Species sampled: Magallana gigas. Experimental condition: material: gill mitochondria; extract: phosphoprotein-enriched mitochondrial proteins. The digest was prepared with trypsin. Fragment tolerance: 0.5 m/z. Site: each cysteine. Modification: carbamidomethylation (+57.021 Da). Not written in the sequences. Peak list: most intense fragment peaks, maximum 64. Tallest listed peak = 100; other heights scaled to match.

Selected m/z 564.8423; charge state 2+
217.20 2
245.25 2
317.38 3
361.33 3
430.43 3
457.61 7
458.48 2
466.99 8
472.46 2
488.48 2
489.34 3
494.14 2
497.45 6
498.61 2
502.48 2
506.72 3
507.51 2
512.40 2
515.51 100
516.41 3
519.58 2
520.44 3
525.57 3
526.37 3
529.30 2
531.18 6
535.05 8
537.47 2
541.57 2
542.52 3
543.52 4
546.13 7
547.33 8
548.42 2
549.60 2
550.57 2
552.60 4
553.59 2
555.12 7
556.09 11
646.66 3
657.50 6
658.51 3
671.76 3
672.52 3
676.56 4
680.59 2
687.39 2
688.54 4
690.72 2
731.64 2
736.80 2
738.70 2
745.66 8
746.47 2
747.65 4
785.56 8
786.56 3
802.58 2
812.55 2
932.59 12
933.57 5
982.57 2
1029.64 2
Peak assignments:
317.38,y3 +GLK
430.43,y4 +L
543.52,y5 +I
657.50,y6 +N
785.56,y7 +Q
932.59,y8 +F
1029.64,y9 +P
515.51,y9(2+)
526.37,y5-NH3
556.09,precursor-H2O(2+)
658.51,y6+i
786.56,y7+i
933.57,y8+i
Leading candidate: VPFQNILGLK, 0.99
Modified residues: none
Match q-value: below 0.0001
Protein: Rieske domain-containing protein (A0A8W8KNR7)
Location: 592-601
Species: Magallana gigas
Precursor neutral mass: 1127.670 Da
Stretches of unproven order: G8-K10